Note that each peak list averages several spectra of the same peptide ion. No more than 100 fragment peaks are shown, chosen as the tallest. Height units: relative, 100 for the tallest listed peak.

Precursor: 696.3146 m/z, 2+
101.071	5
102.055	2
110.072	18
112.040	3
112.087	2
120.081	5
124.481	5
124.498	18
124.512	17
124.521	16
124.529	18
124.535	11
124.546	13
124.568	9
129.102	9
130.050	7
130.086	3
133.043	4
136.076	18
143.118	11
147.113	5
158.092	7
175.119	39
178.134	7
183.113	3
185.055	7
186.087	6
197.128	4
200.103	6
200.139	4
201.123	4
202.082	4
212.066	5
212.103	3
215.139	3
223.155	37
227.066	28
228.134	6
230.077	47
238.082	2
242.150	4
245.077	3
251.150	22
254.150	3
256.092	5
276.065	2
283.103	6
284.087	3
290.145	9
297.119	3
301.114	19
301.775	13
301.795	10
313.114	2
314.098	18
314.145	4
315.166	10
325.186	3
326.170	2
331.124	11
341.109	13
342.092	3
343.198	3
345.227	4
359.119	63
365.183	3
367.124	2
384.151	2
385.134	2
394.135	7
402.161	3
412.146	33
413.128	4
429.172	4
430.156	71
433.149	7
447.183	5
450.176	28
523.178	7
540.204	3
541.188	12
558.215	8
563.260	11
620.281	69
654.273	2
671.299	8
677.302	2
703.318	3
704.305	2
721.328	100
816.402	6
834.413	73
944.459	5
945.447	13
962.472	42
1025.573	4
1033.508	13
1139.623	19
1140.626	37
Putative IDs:
1. (ac)-SDNAQLTGLC(cam)DR: 0.99
Modified residues: acetylation on the N-terminus and carbamidomethylation on C10
Theoretical neutral mass: 1390.6147 Da
Explained intensity: 65%
From protein: Ribonuclease T (rnt, P30014)
Protein's organism: Escherichia coli
Order not shown by the fragments: none
Annotation: 101.071 is immonium Q, 102.055 is a1+, 112.087 is immonium R-NH3, 130.050 is b1+, 133.043 is immonium C(cam), 158.092 is y1-NH3+, 175.119 is y1+, 186.087 is internal-NA, 197.128 is internal-LT-H2O, 200.103 is internal-AQ, 202.082 is internal-DN-CO, 215.139 is internal-LT, 227.066 is b2-H2O+, 230.077 is internal-DN, 242.150 is internal-QL, 245.077 is b2+, 276.065 is internal-C(cam)D, 290.145 is y2+, 301.114 is internal-DNA, 314.145 is internal-NAQ, 325.186 is internal-QLT-H2O, 331.124 is a3+, 341.109 is b3-H2O+, 342.092 is b3-NH3+, 343.198 is internal-QLT, 359.119 is b3+, 402.161 is a4+, 412.146 is b4-H2O+, 413.128 is b4-NH3+, 429.172 is internal-DNAQ, 430.156 is b4+, 433.149 is y3-NH3+, 450.176 is y3+, 540.204 is b5-H2O+, 541.188 is b5-NH3+, 558.215 is b5+, 563.260 is y4+, 620.281 is y5+, 654.273 is b6-NH3+, 671.299 is b6+, 703.318 is y6-H2O+, 704.305 is y6-NH3+, 721.328 is y6+, 816.402 is y7-H2O+, 834.413 is y7+, 944.459 is y8-H2O+, 945.447 is y8-NH3+, 962.472 is y8+, 1033.508 is y9+

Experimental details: organism=Escherichia coli. The data were collected using HCD fragmentation.